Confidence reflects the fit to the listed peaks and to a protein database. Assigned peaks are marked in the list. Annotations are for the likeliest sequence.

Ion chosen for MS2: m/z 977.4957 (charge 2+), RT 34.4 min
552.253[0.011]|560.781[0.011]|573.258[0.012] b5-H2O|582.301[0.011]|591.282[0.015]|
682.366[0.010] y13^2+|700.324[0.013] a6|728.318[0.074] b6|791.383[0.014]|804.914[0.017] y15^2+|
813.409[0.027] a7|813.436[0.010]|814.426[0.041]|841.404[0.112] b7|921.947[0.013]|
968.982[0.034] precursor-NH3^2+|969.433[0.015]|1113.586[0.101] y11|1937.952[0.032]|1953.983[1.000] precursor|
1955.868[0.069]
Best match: LMTMNHIPGGQELVQASK [30%]; alternatively LMTMNHLPGGQELVQASK [30%]
I/L variants: identical fragment masses.

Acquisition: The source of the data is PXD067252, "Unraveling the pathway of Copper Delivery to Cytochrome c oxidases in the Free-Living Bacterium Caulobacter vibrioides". The origin of the sample is Caulobacter vibrioides NA1000. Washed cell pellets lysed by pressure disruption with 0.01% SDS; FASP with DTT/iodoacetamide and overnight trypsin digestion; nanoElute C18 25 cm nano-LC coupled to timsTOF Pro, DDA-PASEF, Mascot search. Digestion enzyme: trypsin. Measured on timsTOF Pro.